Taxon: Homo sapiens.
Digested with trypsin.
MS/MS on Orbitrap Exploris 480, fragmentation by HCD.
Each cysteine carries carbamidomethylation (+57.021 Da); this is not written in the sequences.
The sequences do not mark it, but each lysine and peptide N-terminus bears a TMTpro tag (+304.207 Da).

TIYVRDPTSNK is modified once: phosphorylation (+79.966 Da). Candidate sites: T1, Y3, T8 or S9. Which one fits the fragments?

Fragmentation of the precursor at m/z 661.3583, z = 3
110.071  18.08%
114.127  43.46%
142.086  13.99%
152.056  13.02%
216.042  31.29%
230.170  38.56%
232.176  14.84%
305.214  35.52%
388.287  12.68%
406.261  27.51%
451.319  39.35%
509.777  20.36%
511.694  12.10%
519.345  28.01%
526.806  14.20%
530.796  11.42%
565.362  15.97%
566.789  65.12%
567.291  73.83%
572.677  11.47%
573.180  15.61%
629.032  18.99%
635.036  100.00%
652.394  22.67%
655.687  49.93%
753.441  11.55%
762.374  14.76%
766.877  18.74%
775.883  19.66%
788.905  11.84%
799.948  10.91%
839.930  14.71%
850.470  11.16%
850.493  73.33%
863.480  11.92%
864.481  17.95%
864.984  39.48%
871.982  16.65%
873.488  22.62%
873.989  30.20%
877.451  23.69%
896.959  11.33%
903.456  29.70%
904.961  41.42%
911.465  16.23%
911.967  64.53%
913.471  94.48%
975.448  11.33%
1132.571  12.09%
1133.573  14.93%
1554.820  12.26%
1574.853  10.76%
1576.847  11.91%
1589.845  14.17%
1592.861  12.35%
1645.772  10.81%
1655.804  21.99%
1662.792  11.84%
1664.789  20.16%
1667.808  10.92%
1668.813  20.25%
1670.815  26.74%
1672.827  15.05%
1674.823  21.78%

It is Y3, and not T1, that fits b(1) at 406.261, b(2) at 519.345 and y(10)^2 at 788.905. A fit to b(6)^2 at 566.789, b(3) at 762.374 and y(5) at 850.493 is obtained with Y3 and not with T8. Modification at Y3 explains b(6)^2 at 566.789, y(3) at 652.394 and y(5) at 850.493; modification at S9 does not. The residue carrying it is Y3: TIY[Phospho]VRDPTSNK.

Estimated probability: 99%
Peaks accounted for:
| m/z | ion |
|---|---|
| 567.291 | b(6)^2 iso1 |
| 850.493 | y(5) |
| 566.789 | b(6)^2 |
| 655.687 | precursor-NH3^3 |
| 451.319 | y(1) |
| 305.214 | tag ion |
| 216.042 | imm(Y(ph)) |
| 519.345 | b(2) |
| 406.261 | b(1) |
| 652.394 | y(3) |
| 565.362 | y(2) |
| 1133.573 | b(6) iso1 |
| 762.374 | b(3) |
| 1132.571 | b(6) |
| 788.905 | y(10)^2 |
| 753.441 | y(4) |